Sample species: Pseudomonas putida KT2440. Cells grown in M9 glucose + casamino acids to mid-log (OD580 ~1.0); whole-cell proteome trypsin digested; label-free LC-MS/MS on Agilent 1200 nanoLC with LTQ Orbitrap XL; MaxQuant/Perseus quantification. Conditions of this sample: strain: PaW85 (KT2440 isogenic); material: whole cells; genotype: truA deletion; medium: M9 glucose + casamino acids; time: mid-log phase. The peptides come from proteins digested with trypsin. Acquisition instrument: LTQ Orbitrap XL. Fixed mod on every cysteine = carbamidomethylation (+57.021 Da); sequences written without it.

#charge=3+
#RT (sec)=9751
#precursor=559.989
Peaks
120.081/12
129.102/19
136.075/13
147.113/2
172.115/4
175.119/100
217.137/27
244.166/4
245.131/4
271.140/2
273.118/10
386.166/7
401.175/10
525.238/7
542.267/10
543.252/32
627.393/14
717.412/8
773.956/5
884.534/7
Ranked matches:
1. MLLDHALSGLNLRPK [75%]
2. MLLDHALSGLNIRPK [10%]
Mass alone cannot separate the I and L versions.
Measured neutral mass: 1676.945 Da
Ion assignments (top candidate): 129.102 = y1-H2O; 147.113 = y1; 217.137 = a2; 244.166 = y2; 245.131 = b2; 627.393 = y5; 717.412 = y13^2; 773.956 = y14^2; 884.534 = y8